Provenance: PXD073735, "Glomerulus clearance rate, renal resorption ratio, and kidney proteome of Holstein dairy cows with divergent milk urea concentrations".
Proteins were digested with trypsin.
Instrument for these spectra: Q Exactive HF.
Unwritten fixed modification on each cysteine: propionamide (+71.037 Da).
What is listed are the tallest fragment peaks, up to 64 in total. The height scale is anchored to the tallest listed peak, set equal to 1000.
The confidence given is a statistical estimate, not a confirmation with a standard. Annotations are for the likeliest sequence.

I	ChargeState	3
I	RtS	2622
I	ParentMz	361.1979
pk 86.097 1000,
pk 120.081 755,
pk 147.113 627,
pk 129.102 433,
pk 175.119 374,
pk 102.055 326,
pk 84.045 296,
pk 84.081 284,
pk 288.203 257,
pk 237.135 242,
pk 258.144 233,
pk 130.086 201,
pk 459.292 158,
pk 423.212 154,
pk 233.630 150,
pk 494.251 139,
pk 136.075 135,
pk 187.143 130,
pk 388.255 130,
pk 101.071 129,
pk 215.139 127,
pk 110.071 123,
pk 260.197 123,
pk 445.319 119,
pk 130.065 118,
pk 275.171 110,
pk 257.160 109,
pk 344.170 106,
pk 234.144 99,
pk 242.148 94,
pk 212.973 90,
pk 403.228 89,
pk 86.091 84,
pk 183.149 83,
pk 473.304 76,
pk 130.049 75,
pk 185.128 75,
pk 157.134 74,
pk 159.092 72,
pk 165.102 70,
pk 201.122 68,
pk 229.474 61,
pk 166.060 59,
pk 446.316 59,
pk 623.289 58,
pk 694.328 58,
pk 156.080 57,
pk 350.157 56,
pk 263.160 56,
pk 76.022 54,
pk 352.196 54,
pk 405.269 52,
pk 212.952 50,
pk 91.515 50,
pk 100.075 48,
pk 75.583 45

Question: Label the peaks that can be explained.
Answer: {"147.113": "y1 +K", "275.171": "y2 +Q", "388.255": "y3 +L", "459.292": "y4 +A", "237.135": "b2 +VH", "423.212": "b3 +W", "494.251": "b4 +A", "623.289": "b5 +E", "694.328": "b6 +A", "129.102": "y1-H2O", "130.086": "y1-NH3", "257.160": "y2-H2O", "258.144": "y2-NH3", "84.045": "immonium E-H2O", "84.081": "immonium K-NH3", "86.097": "immonium L/I", "101.071": "immonium Q", "102.055": "immonium E", "110.071": "immonium H", "159.092": "immonium W"}

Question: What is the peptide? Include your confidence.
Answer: {"VHWAEALQK": "99%"}

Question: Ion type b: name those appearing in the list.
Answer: b2, b3, b4, b5 and b6.

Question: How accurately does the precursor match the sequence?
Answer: The theoretical value, m/z 361.1978, yields a relative error of +0.2 ppm.